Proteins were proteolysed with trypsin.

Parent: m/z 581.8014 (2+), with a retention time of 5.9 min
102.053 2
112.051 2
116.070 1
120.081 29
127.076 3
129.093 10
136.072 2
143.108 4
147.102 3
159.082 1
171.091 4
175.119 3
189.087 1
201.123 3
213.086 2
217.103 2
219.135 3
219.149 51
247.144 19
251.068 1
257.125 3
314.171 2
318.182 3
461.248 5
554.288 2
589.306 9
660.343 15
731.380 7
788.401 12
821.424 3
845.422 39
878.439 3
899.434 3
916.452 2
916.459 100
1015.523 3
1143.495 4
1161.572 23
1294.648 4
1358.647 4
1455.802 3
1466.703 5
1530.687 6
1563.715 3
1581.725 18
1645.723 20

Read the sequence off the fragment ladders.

The precursor appears at m/z 581.8014 with charge 2+; its neutral mass is 1161.588 Da.

Reading the y ions from the C-terminus, with water plus a proton (19.018) as the start:
y1 175.119: +156.101 = R
y? 461.248: +286.129 = a stretch that the mass alone does not identify
y? 589.306: +128.058 = Q
y? 660.343: +71.037 = A
y? 731.380: +71.037 = A
y? 788.401: +57.021 = G
y? 845.422: +57.021 = G
y? 916.459: +71.037 = A
y? 1015.523: +99.064 = V
Step from the final y ion to the whole peptide (MH+): 147.07 = F

b series read N-terminus first; origin at a proton (1.007):
b2 247.144: +246.137 = a gap that fits F + V (order open)
b3 318.182: +71.038 = A

These singly charged ions give only part of the sequence: FVAGGAAQ[286.129]R.

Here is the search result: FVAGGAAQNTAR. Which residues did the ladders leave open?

286.129 Da is NTA, whose residues add up to 286.128.
Whole peptide: calculated 1161.589 Da, measured 1161.588.

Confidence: 99%
Annotated peaks: y10 = 916.459 | a2 = 219.149 | y9 = 845.422 | F immonium = 120.081 | b2 = 247.144 | y6 = 660.343 | y8 = 788.401 | y5 = 589.306 | y7 = 731.380 | y4 = 461.248 | b10-H2O = 899.434 | y1 = 175.119 | y11 = 1015.523 | b3 = 318.182 | internal AGGA = 257.125